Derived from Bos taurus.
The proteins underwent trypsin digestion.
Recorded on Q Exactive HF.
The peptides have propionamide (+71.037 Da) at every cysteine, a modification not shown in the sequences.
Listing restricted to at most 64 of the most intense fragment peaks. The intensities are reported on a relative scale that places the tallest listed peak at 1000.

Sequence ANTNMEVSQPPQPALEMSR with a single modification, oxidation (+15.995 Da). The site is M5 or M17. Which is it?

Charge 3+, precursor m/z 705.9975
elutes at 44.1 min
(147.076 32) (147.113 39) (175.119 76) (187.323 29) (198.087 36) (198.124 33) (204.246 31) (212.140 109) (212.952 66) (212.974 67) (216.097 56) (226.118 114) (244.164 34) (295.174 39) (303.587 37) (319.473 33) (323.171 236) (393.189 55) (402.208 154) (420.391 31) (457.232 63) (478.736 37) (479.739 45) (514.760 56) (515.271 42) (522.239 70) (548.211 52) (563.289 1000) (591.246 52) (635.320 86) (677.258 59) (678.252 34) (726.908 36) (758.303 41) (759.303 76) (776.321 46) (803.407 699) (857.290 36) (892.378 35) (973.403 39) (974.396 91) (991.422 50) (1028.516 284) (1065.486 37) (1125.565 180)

Placement on M5 fits y10++ at 563.289, y7 at 803.407 and y9 at 1028.516; placement on M17 does not. The modified residue is M5: ANTNM(+15.99)EVSQPPQPALEMSR.

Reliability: confident
Fragment assignments: 175.119 -> y1 | 393.189 -> y3 | 522.239 -> y4 | 635.320 -> y5 | 803.407 -> y7 | 402.208 -> y7++ | 1028.516 -> y9 | 514.760 -> y9++ | 1125.565 -> y10 | 563.289 -> y10++ | 548.211 -> b5 | 677.258 -> b6 | 776.321 -> b7 | 991.422 -> b9 | 457.232 -> y8-H2O++ | 758.303 -> b7-H2O | 759.303 -> b7-NH3 | 973.403 -> b9-H2O | 974.396 -> b9-NH3 | 198.087 -> int. NT-H2O | 198.124 -> int. QP-CO | 216.097 -> int. NT | 226.118 -> int. QP | 323.171 -> int. QPP